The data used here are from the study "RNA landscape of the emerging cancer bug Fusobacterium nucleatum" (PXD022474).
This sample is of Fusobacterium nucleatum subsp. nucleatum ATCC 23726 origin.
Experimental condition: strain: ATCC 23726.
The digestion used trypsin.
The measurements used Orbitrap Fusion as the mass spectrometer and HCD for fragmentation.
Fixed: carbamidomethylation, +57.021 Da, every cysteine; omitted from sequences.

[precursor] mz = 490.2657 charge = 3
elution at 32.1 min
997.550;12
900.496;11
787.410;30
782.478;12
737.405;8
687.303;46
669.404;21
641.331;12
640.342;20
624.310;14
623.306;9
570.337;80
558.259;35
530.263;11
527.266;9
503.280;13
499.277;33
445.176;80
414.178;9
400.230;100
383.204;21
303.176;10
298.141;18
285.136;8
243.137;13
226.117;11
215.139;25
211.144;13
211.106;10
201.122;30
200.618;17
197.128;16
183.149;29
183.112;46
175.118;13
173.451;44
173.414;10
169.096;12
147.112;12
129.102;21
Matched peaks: 175.12 [y1], 303.18 [y3], 400.23 [y4], 200.62 [y4^2], 570.34 [y6], 669.40 [y7], 782.48 [y8], 169.10 [b2], 298.14 [b3], 445.18 [b4], 558.26 [b5], 687.30 [b6], 383.20 [y4-NH3], 623.31 [b6-CH4SO], 530.26 [a5], 183.15 [internal IP-CO], 211.14 [internal IP], 226.12 [internal PGA]
Sequence: (+26)-AAEM(ox)LELVGIPGAR (highly likely)
PTMs: an acetaldehyde adduct on the N-terminus and oxidation on M4
Monoisotopic mass: 1467.7756 Da
Precursor mass error: -0.2 ppm
Intensity explained: 57%
Backbone bonds with an ion: 10 of 13
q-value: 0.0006
Protein: ABC transporter, ATP-binding protein (oppD2, D5RBV0)
Position in protein: 135-148